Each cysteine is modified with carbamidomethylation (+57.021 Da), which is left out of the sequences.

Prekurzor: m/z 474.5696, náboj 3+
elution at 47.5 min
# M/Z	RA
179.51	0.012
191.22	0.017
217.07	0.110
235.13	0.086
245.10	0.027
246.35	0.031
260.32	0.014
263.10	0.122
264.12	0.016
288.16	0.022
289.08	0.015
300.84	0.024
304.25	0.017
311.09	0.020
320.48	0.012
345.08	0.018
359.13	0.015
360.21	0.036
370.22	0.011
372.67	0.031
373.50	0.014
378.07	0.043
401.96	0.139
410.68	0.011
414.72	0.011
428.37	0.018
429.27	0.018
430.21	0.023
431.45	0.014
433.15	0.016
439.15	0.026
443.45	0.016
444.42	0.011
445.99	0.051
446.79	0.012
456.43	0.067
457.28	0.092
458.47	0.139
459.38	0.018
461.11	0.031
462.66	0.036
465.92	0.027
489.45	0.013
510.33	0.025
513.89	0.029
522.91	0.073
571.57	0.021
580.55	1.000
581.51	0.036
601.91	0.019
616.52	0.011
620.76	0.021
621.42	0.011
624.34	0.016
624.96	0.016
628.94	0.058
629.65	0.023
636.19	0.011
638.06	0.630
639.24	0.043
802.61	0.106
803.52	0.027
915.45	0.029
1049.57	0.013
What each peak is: 235.13 a2, 245.10 b2-H2O, 263.10 b2, 378.07 b3, 401.96 y6^2+, 458.47 y7^2+, 510.33 y4, 513.89 y8-H2O^2+, 522.91 y8^2+, 580.55 y9^2+, 628.94 y10-H2O^2+, 638.06 y10^2+ or b10^2+, 915.45 y7
Ranking:
1. FDDEIYEHLLK (confidence 0.99)
PTMs: none | Share of listed intensity explained: 65% | Bond coverage: 5 of 10 | Residues the ladder does not order: F1-D2, Y6-E7, H8-K11

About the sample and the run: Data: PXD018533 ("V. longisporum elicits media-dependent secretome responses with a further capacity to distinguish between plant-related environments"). The material is from Verticillium longisporum. Protease for the digest: trypsin. Setup: LTQ Orbitrap Velos, CID. Fragment tolerance: 0.5 m/z.